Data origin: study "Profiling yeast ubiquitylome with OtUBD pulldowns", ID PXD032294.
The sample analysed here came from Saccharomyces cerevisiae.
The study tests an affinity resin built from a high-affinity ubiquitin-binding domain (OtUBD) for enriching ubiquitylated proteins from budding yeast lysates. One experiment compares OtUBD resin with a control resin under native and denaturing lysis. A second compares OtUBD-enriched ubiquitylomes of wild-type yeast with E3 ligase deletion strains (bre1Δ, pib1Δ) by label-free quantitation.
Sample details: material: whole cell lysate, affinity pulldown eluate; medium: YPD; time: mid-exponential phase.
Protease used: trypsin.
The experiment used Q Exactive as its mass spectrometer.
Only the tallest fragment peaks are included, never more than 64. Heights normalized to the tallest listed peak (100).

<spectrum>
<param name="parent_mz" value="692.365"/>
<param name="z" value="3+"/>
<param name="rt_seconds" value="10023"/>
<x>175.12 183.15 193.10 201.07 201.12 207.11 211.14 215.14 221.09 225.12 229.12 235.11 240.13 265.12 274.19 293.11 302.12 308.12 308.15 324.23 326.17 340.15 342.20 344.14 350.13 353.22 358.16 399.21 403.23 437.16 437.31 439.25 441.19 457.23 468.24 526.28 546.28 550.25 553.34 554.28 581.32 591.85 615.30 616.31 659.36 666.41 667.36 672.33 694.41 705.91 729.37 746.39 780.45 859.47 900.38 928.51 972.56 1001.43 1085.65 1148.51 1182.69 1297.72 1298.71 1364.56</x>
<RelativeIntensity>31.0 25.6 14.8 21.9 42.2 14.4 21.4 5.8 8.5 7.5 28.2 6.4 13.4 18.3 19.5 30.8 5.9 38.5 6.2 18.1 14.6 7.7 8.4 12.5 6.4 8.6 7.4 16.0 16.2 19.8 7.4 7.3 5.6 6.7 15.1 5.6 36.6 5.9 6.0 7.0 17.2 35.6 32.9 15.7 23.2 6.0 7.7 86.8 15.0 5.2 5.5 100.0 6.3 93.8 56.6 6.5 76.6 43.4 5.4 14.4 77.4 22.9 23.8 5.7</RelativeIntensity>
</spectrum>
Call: SGYELDIDPILLSIFSHR
Conf.: very strong
Next best: none close
Mods: none | Formula: C95H147N23O29 | Theoretical neutral mass: 2074.0735 Da | Cleavages seen: 13 of 17 | Taxon: Saccharomyces cerevisiae | Measured neutral mass: 2074.073 Da
Peak assignments:
y1 +R 175.12
y3 +SH 399.21
y4 +F 546.28
y5 +I 659.36
y6 +S 746.39
y7 +L 859.47
y8 +L 972.56
y10 +PI 1182.69
y10(2+) 591.85
y11 +D 1297.72
y12(2+) +I 705.91
b3 +SGY 308.12
b4 +E 437.16
b5 +L 550.25
y6-17 729.37
int(PI-28) 183.15
int(GY-28) 193.10
int(LS) 201.12
int(FS-28) 207.11
int(PI) 211.14
int(GY) 221.09
int(LD) 229.12
int(FS) 235.11
int(YE-28) 265.12
int(YE) 293.11
int(PIL) 324.23
int(IDP) 326.17
int(ELD-18) 340.15
int(LDI) 342.20
int(DID) 344.14
int(GYE) 350.13
int(ELD) 358.16
int(PILL) 437.31
int(IDPI) 439.25
int(DIDP) 441.19
int(LDID) 457.23
y11 13C 1298.71